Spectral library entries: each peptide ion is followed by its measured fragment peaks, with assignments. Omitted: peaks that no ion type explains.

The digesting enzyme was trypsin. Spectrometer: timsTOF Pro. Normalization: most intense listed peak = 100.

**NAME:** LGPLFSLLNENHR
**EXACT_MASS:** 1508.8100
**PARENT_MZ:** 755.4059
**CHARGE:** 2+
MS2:
782.380 (100) = y6
670.355 (96) = y11²⁺
669.301 (90) = y5
982.496 (80) = y8
746.899 (55) = parent-NH3²⁺
698.863 (46) = y12²⁺
353.250 (41) = a4
1129.571 (32) = y9
895.466 (29) = y7
615.348 (20) = b6
381.245 (18) = b4
565.289 (14) = y9²⁺
1198.644 (11) = b11
528.317 (11) = b5
312.182 (8) = y2
$$$$
Probability correct: 0.99

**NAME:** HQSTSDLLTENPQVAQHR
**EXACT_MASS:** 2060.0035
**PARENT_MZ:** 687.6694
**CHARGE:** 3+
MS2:
835.444 (100) = y7
769.339 (64) = b7
656.257 (40) = b6
610.335 (34) = y5
511.268 (31) = y4
949.486 (27) = y8
882.422 (26) = b8
738.393 (24) = y6
418.228 (16) = y7²⁺
483.234 (15) = b9-H2O²⁺
475.247 (15) = y8²⁺
983.469 (15) = b9
1179.572 (13) = y10
741.342 (12) = a7
681.998 (12) = parent-NH3³⁺
1078.529 (12) = y9
1112.508 (12) = b10
898.437 (10) = y16²⁺
818.417 (10) = y7-NH3
440.229 (9) = y3
492.238 (8) = b9²⁺
590.792 (8) = y10²⁺ iso1
590.293 (8) = y10²⁺
721.370 (8) = y6-NH3
1226.555 (7) = b11
312.174 (6) = y2
965.456 (6) = b9-H2O
458.218 (6) = LTEN internal
385.177 (6) = b7²⁺
441.715 (6) = b8²⁺
$$$$
Probability correct: 0.99

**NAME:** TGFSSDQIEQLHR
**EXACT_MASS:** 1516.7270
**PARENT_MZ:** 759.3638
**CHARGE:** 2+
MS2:
795.443 (100) = y6
680.326 (96) = y11²⁺
682.371 (84) = y5
607.295 (66) = y10²⁺ iso1
836.370 (53) = b8
595.236 (51) = b6
312.174 (50) = y2
606.797 (50) = y10²⁺
462.189 (42) = b5-H2O
924.504 (34) = y7 iso1
923.495 (30) = y7
375.160 (28) = b4-H2O
$$$$
Probability correct: 0.99